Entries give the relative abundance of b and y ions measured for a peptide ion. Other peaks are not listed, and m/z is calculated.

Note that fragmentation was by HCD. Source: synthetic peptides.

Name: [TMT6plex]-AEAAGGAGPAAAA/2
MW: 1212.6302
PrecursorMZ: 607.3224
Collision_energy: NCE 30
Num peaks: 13
161.092 6 y2
232.129 6 y3
400.219 8 y5
457.241 29 y6
501.287 3 b3
528.278 8 y7
572.324 8 b4
629.346 4 b5
686.367 11 b6
757.404 31 b7
814.426 100 b8
982.516 9 b10
1053.553 2 b11

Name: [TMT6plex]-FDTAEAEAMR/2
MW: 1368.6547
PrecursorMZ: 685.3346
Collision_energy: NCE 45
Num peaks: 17
175.119 100 y1
306.159 13 y2
377.197 43 y3
377.239 14 b1
492.266 46 b2
506.239 5 y4
577.276 24 y5
593.313 23 b3
664.350 28 b4
706.319 3 y6
777.356 5 y7
793.393 39 b5
864.430 18 b6
878.404 19 y8
993.473 11 b7
1064.510 1 b8
1195.550 1 b9

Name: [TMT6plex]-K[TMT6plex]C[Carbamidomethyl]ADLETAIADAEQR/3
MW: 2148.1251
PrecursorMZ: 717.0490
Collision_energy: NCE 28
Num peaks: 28
175.119 11 y1
294.218 3 b1²⁺
303.178 38 y2
374.233 4 b2²⁺
409.752 7 b3²⁺
432.220 2 y3
467.265 100 b4²⁺
503.257 42 y4
523.807 16 b5²⁺
587.428 1 b1
588.328 41 b6²⁺
618.284 7 y5
638.852 28 b7²⁺
674.371 44 b8²⁺
689.321 18 y6
730.913 23 b9²⁺
766.431 8 b10²⁺
802.405 9 y7
823.945 27 b11²⁺
859.463 4 b12²⁺
873.442 6 y8
923.985 9 b13²⁺
933.523 1 b4
974.490 6 y9
988.014 2 b14²⁺
1103.533 3 y10
1175.649 1 b6
1216.617 7 y11